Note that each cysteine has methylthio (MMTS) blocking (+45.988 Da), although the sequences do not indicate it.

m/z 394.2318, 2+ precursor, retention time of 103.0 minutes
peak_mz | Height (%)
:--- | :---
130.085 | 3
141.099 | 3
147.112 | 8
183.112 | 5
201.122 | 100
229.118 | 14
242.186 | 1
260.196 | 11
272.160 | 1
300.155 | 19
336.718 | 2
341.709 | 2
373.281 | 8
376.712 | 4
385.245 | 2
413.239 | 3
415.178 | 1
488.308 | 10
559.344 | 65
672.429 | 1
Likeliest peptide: DLADLLK
P(correct): 0.99
Modifications: none | Chemical formula: C35H62N8O12 | Cleavages seen: 6 of 6 | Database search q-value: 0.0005 | Neutral mass: 786.449 Da
Peak assignments: 130.085 is y1-NH3+ | 147.112 is y1+ | 201.122 is a2+ | 229.118 is b2+ | 242.186 is y2-H2O+ | 260.196 is y2+ | 272.160 is a3+ | 300.155 is b3+ | 336.718 is y6++ | 373.281 is y3+ | 413.239 is int. LADL | 415.178 is b4+ | 488.308 is y4+ | 559.344 is y5+ | 672.429 is y6+

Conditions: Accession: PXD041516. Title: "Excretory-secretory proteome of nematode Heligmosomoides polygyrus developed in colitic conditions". The sample is from Heligmosomoides polygyrus bakeri. Digestion of the proteins employed trypsin. Acquisition was done on LTQ Orbitrap Elite.